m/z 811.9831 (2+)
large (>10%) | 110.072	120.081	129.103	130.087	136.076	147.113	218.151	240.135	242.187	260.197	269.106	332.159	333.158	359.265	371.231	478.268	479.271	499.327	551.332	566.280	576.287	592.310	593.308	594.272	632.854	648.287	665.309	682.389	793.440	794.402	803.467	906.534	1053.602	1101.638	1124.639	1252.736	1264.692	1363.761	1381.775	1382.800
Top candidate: KIEKAFLEAAYVLK [secure]
Mods: none | Molecular formula: C78H127N17O20 | Share of listed intensity explained: 54% | Cleavages seen: 10 of 13 | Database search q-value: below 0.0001 | Protein's organism: Methanococcus maripaludis | Order taken from the database: K1-I2, E8-A10
Ions assigned: immonium F (120.081), y1-H2O (129.103), y1-NH3 (130.087), immonium Y (136.076), y1 (147.113), b2 (242.187), y2 (260.197), y3 (359.265), b3 (371.231), b4 (499.327), b11++ (632.854), b12++ (682.389), y7 (793.440), p-NH3++ (803.467), y8 (906.534), y9 (1053.602), b10 (1101.638), y10 (1124.639), y11 (1252.736), b11 (1264.692), b12 (1363.761), y12 (1381.775)

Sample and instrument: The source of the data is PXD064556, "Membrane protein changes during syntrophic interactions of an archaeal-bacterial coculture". The study covers Nitratidesulfovibrio vulgaris str. Hildenborough and Methanococcus maripaludis S2. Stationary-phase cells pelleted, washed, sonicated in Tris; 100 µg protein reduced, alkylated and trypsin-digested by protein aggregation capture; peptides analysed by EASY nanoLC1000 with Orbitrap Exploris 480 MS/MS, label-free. The sample: treatment: monoculture; material: whole cells; medium: CCMA medium, anaerobic, 37 °C; time: stationary phase. Cleavage enzyme: trypsin. Data were collected with HCD fragmentation on Orbitrap Exploris 480.